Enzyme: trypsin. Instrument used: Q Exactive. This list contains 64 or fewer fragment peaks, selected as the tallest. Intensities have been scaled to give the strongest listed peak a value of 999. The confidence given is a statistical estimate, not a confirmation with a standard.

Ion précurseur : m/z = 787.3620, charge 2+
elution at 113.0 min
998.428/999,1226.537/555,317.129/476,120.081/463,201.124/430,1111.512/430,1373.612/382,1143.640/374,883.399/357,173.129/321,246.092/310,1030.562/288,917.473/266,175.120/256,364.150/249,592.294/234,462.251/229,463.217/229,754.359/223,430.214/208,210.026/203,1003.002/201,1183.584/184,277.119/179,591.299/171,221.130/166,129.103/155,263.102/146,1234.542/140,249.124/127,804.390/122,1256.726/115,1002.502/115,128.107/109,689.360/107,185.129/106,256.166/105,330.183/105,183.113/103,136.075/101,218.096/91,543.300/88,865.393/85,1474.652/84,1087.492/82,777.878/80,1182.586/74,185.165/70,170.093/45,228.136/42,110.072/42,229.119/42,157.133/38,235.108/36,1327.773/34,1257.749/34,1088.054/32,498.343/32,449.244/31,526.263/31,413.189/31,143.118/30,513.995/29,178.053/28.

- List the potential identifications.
  VTFDIDEYEGMVR [almost certain]

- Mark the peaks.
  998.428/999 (y(8)),1226.537/555 (y(10)),317.129/476 (?),120.081/463 (Imm-F),201.124/430 (b(2)),1111.512/430 (y(9)),1373.612/382 (y(11)),1143.640/374 (?),883.399/357 (y(7)),173.129/321 (a(2)),246.092/310 (?),1030.562/288 (?),917.473/266 (?),175.120/256 (y(1)),364.150/249 (internal-TFD),592.294/234 (?),462.251/229 (y(4)),463.217/229 (b(4)),754.359/223 (y(6)),430.214/208 (?),210.026/203 (?),1003.002/201 (?),1183.584/184 (?),277.119/179 (?),591.299/171 (y(5)),221.130/166 (internal-TF-28),129.103/155 (?),263.102/146 (internal-FD),1234.542/140 (?),249.124/127 (internal-TF),804.390/122 (?),1256.726/115 (?),1002.502/115 (?),128.107/109 (?),689.360/107 (?),185.129/106 (?),256.166/105 (?),330.183/105 (b(3)-18),183.113/103 (b(2)-18),136.075/101 (Imm-Y),218.096/91 (?),543.300/88 (?),865.393/85 (y(7)-18),1474.652/84 (y(12)),1087.492/82 (?),777.878/80 (?),1182.586/74 (?),185.165/70 (?),170.093/45 (?),228.136/42 (?),110.072/42 (?),229.119/42 (internal-DI),157.133/38 (?),235.108/36 (internal-FD-28),1327.773/34 (?),1257.749/34 (?),1088.054/32 (?),498.343/32 (?),449.244/31 (?),526.263/31 (?),413.189/31 (?),143.118/30 (?),513.995/29 (?),178.053/28 (?).

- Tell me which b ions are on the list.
  b2 and b4.

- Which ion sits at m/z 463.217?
  What appears at m/z 463.217 is b(4), namely the first 4 residues (VTFD), charge 1+.

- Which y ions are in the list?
  y1, y4, y5, y6, y7, y8, y9, y10, y11 and y12.

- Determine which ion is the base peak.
  At m/z 998.428 the ion is y(8), which denotes the last 8 residues (DEYEGMVR), charge 1+.